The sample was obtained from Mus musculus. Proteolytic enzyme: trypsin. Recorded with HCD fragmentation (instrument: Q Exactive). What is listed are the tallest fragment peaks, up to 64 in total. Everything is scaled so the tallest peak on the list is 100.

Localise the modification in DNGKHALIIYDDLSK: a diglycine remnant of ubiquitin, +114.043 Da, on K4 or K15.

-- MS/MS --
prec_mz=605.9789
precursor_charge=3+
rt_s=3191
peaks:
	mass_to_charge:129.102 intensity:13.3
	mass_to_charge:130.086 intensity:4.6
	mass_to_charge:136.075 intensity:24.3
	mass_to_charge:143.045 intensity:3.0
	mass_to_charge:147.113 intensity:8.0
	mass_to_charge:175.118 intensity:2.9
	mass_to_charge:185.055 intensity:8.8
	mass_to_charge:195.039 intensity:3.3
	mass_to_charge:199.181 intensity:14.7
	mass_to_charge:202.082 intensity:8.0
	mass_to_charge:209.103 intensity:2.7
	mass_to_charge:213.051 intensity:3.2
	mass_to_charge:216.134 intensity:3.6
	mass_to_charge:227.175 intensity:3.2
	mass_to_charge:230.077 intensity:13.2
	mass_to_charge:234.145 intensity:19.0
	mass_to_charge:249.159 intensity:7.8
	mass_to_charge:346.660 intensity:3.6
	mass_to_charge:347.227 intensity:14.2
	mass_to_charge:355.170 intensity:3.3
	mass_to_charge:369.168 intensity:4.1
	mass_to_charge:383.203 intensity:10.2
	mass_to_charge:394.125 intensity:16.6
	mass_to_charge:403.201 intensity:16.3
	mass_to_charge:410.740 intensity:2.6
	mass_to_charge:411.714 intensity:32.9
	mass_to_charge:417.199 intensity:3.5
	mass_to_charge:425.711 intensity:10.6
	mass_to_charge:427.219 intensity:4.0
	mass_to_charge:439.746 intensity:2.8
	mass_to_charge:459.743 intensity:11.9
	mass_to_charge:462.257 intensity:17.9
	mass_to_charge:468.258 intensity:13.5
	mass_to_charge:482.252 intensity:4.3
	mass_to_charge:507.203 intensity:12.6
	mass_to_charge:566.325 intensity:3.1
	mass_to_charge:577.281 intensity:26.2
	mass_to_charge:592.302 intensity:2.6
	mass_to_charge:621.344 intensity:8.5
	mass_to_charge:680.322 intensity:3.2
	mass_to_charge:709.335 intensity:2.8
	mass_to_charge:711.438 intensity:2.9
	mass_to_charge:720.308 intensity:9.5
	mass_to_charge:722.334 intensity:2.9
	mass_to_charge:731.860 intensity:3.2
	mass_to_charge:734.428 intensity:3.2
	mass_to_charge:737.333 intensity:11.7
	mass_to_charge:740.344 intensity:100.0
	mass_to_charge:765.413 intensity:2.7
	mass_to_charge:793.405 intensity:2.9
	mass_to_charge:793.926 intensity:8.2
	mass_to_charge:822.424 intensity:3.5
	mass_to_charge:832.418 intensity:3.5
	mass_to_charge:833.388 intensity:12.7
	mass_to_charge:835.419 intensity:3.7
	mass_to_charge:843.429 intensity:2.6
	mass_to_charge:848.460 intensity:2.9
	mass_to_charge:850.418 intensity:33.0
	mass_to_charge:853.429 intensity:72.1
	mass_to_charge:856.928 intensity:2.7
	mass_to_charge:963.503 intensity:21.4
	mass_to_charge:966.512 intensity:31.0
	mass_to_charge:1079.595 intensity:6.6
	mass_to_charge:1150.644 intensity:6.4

Fits K4, not K15: y_6 at 740.344, b_7 at 850.418 and y_7 at 853.429. The site is K4, and the peptide is written DNGK[+114.0429]HALIIYDDLSK.

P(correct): 99%
Matched peaks:
m/z 147.113: y_1
m/z 234.145: y_2
m/z 347.227: y_3
m/z 462.257: y_4
m/z 577.281: y_5
m/z 740.344: y_6
m/z 853.429: y_7
m/z 427.219: y_7++
m/z 966.512: y_8
m/z 1079.595: y_9
m/z 1150.644: y_10
m/z 765.413: y_12++
m/z 793.926: y_13++
m/z 230.077: b_2
m/z 737.333: b_6
m/z 369.168: b_6++
m/z 850.418: b_7
m/z 425.711: b_7++
m/z 963.503: b_8
m/z 482.252: b_8++
m/z 835.419: b_14++
m/z 129.102: y_1-H2O
m/z 130.086: y_1-NH3
m/z 216.134: y_2-H2O
m/z 722.334: y_6-H2O
m/z 213.051: b_2-NH3
m/z 720.308: b_6-NH3
m/z 833.388: b_7-NH3
m/z 417.199: b_7-NH3++
m/z 202.082: a_2
m/z 709.335: a_6
m/z 822.424: a_7
m/z 199.181: internal LI-CO
m/z 209.103: internal HA
m/z 227.175: internal LI
m/z 394.125: internal YDD
m/z 136.075: imm(Y)